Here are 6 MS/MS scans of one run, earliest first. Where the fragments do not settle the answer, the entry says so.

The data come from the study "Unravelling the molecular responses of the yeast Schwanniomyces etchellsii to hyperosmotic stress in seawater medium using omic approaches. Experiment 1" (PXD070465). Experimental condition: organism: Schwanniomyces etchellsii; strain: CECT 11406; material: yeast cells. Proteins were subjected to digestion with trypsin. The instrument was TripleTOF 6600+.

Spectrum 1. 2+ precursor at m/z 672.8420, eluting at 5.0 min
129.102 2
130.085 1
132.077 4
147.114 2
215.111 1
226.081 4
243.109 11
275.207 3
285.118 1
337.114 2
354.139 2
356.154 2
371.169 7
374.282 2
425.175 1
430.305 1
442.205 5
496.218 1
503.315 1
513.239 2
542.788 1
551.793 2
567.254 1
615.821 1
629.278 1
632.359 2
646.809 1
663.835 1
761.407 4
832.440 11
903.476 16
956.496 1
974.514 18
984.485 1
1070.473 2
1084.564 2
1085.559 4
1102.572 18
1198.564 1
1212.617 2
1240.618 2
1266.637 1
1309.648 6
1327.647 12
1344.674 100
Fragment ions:
m/z 129.102: y1-H2O
m/z 130.085: y1-NH3
m/z 147.114: y1
m/z 215.111: a2
m/z 226.081: b2-NH3
m/z 243.109: b2
m/z 275.207: y2
m/z 354.139: b3-NH3
m/z 371.169: b3
m/z 374.282: y3
m/z 425.175: b4-NH3
m/z 442.205: b4
m/z 496.218: b5-NH3
m/z 503.315: y4
m/z 513.239: b5
m/z 542.788: y10-H2O++
m/z 551.793: y10++
m/z 567.254: b6-NH3
m/z 615.821: y11++
m/z 632.359: y5
m/z 663.835: prec-H2O++
m/z 761.407: y6
m/z 832.440: y7
m/z 903.476: y8
m/z 956.496: y9-H2O
m/z 974.514: y9
m/z 1070.473: b10
m/z 1084.564: y10-H2O
m/z 1085.559: y10-NH3
m/z 1102.572: y10
m/z 1198.564: b11
m/z 1212.617: y11-H2O
m/z 1344.674: prec
Best hit: NQQAAAEEEVKK, probability 99%

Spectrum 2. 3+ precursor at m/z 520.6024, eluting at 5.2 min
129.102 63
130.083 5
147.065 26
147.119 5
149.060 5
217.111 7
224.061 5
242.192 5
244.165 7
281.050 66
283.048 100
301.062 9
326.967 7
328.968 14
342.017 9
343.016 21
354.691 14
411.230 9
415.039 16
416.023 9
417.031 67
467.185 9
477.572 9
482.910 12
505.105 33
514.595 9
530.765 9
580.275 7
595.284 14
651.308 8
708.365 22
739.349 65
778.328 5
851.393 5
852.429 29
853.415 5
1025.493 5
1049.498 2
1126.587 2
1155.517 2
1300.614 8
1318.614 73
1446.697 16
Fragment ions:
m/z 129.102: y1-H2O
m/z 354.691: b6++
m/z 411.230: b7++
m/z 467.185: internal EEAH
m/z 482.910: y13+++
m/z 514.595: prec-H2O+++
m/z 530.765: y10++
m/z 595.284: y11++
m/z 651.308: y12-NH3++
m/z 708.365: b6
m/z 739.349: y7
m/z 852.429: y8
m/z 1300.614: y12-H2O
m/z 1318.614: y12
m/z 1446.697: y13
Best hit: LKEEAHISETTSSK, probability 90%

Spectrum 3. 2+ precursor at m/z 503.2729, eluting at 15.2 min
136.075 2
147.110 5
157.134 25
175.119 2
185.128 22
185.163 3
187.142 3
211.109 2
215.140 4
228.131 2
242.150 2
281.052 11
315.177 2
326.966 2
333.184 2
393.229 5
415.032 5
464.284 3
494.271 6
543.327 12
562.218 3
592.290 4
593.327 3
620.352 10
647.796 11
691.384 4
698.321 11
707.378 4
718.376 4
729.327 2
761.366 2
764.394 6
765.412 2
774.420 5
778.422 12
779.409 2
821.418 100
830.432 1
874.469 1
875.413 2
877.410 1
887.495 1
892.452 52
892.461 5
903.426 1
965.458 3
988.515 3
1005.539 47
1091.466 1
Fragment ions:
m/z 147.110: y1
m/z 157.134: a2
m/z 185.128: b2
m/z 242.150: b3
m/z 464.284: y4
m/z 494.271: prec-H2O++
m/z 593.327: y5
m/z 707.378: y6
m/z 729.327: b8-NH3
m/z 764.394: y7
m/z 821.418: y8
m/z 875.413: y9-NH3
m/z 892.452: y9
m/z 1005.539: prec
Best hit: LAGGNEGFLK, probability 99%

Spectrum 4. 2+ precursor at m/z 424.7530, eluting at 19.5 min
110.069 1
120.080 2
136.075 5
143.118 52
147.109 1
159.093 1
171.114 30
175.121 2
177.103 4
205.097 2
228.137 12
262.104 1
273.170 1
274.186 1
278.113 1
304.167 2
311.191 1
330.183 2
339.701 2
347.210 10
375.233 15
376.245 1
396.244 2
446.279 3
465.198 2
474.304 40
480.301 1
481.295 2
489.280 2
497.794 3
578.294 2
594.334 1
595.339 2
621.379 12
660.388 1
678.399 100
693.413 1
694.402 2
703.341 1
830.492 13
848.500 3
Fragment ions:
m/z 120.080: imm(F)
m/z 143.118: a2
m/z 171.114: b2
m/z 175.121: y1
m/z 177.103: internal GF-CO
m/z 205.097: internal GF
m/z 228.137: b3
m/z 274.186: y2
m/z 304.167: internal GFV
m/z 311.191: y5++
m/z 339.701: y6++
m/z 375.233: y3
m/z 396.244: y7++
m/z 474.304: y4
m/z 621.379: y5
m/z 660.388: y6-H2O
m/z 678.399: y6
m/z 848.500: prec
Best hit: GLGFVTVR, probability 99%

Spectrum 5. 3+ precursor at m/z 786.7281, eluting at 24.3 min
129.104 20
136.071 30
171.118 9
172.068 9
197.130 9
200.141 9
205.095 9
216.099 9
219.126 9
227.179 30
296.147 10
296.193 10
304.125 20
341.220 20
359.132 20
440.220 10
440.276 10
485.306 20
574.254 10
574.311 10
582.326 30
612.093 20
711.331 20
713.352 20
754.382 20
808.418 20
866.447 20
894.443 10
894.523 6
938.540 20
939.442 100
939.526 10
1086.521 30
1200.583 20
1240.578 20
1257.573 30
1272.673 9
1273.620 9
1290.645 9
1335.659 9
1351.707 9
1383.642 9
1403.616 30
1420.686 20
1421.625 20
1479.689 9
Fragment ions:
m/z 129.104: y1-H2O
m/z 200.141: y2-H2O
m/z 216.099: internal NT
m/z 227.179: b2
m/z 341.220: b3
m/z 582.326: b6-H2O
m/z 754.382: y7
m/z 808.418: b9-NH3
m/z 938.540: b10
m/z 939.442: y9
m/z 1086.521: y10
m/z 1200.583: y11
m/z 1240.578: y12-NH3
m/z 1257.573: y12
m/z 1272.673: b13
m/z 1403.616: y13-NH3
m/z 1420.686: y13
Best hit: IINTASPAGLYGNFGQTNYSAAK, probability 90%

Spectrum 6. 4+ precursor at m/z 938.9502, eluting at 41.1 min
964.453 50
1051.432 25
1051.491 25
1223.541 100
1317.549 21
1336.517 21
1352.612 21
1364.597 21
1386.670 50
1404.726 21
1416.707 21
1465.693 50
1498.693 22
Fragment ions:
m/z 964.453: y7
m/z 1051.491: y8
m/z 1352.612: y11
m/z 1386.670: b11
m/z 1465.693: y12
Best hit: QSLQSYFTHFFPDVDKLYALETASEC(+57.02)INC(+57.02)IR, probability 60%